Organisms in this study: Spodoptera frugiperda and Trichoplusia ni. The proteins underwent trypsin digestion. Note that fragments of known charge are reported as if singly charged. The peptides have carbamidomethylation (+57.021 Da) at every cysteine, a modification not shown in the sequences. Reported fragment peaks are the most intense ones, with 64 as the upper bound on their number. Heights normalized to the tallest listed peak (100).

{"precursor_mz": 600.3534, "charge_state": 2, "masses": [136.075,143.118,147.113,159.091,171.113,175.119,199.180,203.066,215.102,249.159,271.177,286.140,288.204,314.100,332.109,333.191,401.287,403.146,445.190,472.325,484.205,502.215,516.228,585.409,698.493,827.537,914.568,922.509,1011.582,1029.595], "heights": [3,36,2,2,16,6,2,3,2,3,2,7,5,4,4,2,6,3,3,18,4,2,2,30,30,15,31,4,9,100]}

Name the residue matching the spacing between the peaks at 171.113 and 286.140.
That is a gap of 115.027, so it matches aspartate (D) (residue mass 115.027).

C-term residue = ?
Arginine, written R.

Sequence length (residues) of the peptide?
11 residues long.

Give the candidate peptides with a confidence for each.
AVDSEILAILR
Chance of being right: 99%
Also possible: none in contention

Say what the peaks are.
a2 = 143.118, b2 = 171.113, y1 = 175.119, DS internal = 203.066, VD internal = 215.102, y2-NH3 = 271.177, b3 = 286.140, y2 = 288.204, DSE-H2O internal = 314.100, DSE internal = 332.109, y3 = 401.287, DSEI internal = 445.190, y4 = 472.325, b5-H2O = 484.205, b5 = 502.215, y5 = 585.409, y6 = 698.493, y7 = 827.537, y8 = 914.568, y9-H2O = 1011.582, y9 = 1029.595

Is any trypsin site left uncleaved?
Zero.

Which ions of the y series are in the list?
y1, y2, y3, y4, y5, y6, y7, y8 and y9.

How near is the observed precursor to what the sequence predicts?
The theoretical value, m/z 600.3533, yields a relative error of +0.1 ppm.